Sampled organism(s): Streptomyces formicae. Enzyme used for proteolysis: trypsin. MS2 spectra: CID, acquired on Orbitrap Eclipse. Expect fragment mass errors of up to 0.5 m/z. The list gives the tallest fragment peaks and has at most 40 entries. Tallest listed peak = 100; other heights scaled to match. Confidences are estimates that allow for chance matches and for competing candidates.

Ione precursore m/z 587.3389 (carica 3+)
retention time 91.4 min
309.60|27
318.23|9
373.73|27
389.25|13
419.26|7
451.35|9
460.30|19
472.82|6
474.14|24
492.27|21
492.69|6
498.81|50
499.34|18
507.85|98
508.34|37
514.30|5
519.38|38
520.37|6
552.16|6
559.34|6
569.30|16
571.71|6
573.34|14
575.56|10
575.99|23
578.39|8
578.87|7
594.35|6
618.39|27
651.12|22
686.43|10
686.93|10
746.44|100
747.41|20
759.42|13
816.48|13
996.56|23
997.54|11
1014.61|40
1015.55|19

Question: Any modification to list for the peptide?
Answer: The answer is yes: a TMTpro tag on the N-terminus.

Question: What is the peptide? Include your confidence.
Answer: [TMTpro]-VDVQPTGWLATLR, probability 0.99

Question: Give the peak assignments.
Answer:
b4++ 373.73
y3 389.25
y4 460.30
b6++ 472.82
b7-H2O++ 492.27
y9-H2O++ 498.81
y9++ 507.85
b2 519.38
b2 isotope 520.37
y10++ 571.71
y5 573.34
b8++ 594.35
b3 618.39
b9++ 651.12
b10++ 686.43
b4 746.44
b4 isotope 747.41
y6 759.42
y7 816.48
y9-H2O 996.56
y9-H2O isotope 997.54
y9 1014.61
y9 isotope 1015.55

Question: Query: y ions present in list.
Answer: y3, y4, y5, y6, y7, y9 and y10.

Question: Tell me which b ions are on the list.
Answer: b2, b3, b4, b6, b8, b9 and b10.

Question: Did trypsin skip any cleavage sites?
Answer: No, none.

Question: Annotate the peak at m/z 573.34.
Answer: That's y5 at m/z 573.34, in other words the last 5 residues (LATLR), charge 1+.